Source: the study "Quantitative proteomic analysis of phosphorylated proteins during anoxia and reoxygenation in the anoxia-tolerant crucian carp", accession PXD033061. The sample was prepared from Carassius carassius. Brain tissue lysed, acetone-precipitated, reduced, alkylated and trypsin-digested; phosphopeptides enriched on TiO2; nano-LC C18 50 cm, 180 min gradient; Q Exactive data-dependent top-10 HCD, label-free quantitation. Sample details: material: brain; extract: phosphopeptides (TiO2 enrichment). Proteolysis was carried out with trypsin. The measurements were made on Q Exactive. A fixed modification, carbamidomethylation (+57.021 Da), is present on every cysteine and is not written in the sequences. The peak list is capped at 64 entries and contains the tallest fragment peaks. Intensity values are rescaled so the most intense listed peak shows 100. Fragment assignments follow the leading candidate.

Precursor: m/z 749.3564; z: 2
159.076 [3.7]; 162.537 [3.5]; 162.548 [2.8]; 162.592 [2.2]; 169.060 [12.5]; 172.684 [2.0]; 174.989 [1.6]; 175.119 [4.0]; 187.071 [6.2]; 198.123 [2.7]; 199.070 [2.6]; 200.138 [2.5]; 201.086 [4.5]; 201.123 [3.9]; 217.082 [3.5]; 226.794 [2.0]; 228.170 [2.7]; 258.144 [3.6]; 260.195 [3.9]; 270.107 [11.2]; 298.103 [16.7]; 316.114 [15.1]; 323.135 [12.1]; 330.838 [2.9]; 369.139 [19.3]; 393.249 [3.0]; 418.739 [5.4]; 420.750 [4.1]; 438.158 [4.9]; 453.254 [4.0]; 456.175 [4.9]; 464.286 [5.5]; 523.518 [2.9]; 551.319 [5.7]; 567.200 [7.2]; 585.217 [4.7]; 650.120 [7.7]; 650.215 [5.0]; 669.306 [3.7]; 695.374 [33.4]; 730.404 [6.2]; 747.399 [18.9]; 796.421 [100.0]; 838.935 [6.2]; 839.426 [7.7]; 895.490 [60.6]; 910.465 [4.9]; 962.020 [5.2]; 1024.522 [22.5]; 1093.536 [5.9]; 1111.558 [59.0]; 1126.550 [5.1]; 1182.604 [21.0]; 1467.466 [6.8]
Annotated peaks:
- y2 +LK, 260.195
- y4 +GF, 464.286
- y5 +S, 551.319
- y7 +GS, 695.374
- y8 +T, 796.421
- y9 +V, 895.490
- y10 +E, 1024.522
- y11 +S, 1111.558
- y12 +A, 1182.604
- b2 +EG, 187.071
- b3 +E, 316.114
- y11-H2O, 1093.536
- b2-H2O, 169.060
- b3-H2O, 298.103
- b4-H2O, 369.139
- b5-H2O, 456.175
- b6-H2O, 585.217
- a2, 159.076
- int(SE-H2O), 199.070
- int(EA), 201.086
- int(VT), 201.123
- int(SE), 217.082
- int(VTG), 258.144
Possible identities:
1. EGEASEVTGSSGFLK | confident
Modifications: none | Precursor mass error: -0.8 ppm | Share of listed intensity explained: 72% | Backbone bonds with an ion: 10 of 14 | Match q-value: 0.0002 | Protein: Mitochondrial import receptor subunit TOM70 (LOC113099218, A0A6P6PGA6) | Position in protein: 257-271 | Stretches of unproven order: E1-G2, G9-S10, G12-F13, L14-K15